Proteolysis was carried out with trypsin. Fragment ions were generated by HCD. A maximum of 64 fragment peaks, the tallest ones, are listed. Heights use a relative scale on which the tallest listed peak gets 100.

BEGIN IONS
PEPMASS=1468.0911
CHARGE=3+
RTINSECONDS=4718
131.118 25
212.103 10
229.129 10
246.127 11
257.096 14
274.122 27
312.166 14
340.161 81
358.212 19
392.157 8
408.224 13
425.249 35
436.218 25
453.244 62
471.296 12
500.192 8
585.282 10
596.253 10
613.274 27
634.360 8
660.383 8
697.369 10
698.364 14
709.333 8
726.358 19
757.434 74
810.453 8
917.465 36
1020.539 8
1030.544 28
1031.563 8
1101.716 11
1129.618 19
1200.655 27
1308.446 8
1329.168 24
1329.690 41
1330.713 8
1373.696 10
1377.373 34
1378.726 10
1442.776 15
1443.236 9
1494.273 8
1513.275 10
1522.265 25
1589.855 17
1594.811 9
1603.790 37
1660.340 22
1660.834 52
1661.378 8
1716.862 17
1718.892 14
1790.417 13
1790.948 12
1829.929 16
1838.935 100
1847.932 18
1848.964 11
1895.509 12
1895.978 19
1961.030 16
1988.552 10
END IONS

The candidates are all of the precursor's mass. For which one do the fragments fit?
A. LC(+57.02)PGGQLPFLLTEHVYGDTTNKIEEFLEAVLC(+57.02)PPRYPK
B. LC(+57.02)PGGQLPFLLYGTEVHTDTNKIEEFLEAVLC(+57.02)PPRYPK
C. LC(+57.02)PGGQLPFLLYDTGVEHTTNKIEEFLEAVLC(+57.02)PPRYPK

B, that is, LC(+57.02)PGGQLPFLLYGTEVHTDTNKIEEFLEAVLC(+57.02)PPRYPK.

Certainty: 90%
Fragment matches: 212.10 int(PGG) | 246.13 a2 | 274.12 b2 | 340.16 int(PGGQ) | 358.21 int(LPF) | 453.24 int(PGGQL) | 471.30 int(LPFL) | 585.28 a6 | 596.25 b6-NH3 | 613.27 b6 | 634.36 int(PFLLY) | 660.38 y5 | 698.36 a7 | 709.33 b7-NH3 | 726.36 b7 | 757.43 y6 | 917.47 y7 | 1030.54 y8 | 1129.62 y9 | 1200.66 y10 | 1329.17 y22^2 | 1329.69 y11 | 1378.73 y23^2 | 1442.78 y12 | 1443.24 y24^2 | 1513.28 y26-H2O^2 | 1522.27 y26^2 | 1589.86 y13 | 1594.81 y27-H2O^2 | 1603.79 y27^2 | 1660.34 y28^2 | 1660.83 y28^2 iso1 | 1716.86 y29^2 | 1718.89 y14 | 1790.42 y30^2 | 1829.93 y15-H2O | 1838.94 y31^2 | 1847.93 y15 | 1961.03 y16